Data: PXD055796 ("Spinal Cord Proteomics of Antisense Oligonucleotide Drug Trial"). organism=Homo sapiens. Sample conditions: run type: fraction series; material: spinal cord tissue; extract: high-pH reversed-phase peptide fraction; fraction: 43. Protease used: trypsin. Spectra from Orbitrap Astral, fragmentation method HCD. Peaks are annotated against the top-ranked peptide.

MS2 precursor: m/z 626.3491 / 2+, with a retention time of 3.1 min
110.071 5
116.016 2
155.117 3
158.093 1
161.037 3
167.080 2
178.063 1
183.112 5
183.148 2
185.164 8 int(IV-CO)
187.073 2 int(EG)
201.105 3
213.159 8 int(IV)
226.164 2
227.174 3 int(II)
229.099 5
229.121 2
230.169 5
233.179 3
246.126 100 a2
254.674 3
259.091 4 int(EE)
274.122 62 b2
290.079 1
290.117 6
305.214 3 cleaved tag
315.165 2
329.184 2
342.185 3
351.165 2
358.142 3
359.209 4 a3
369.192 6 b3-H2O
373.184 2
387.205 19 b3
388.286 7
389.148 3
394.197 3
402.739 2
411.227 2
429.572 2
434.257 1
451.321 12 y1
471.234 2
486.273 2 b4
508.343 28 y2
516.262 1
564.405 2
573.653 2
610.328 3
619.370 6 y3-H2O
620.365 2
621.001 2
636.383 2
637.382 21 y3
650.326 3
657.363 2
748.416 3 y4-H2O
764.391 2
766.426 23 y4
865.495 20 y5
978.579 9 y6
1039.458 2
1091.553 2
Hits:
  C[+57.0215]IIVEEGK[+304.2071]: firm, 99%
Modified residues: carbamidomethylation on C1 and a TMTpro tag on K8; Calculated monoisotopic mass: 1250.6865 Da; Bonds covered: 6 of 7; Protein match: Destrin (DSTN, P60981); Residues the ladder does not order: C1-I2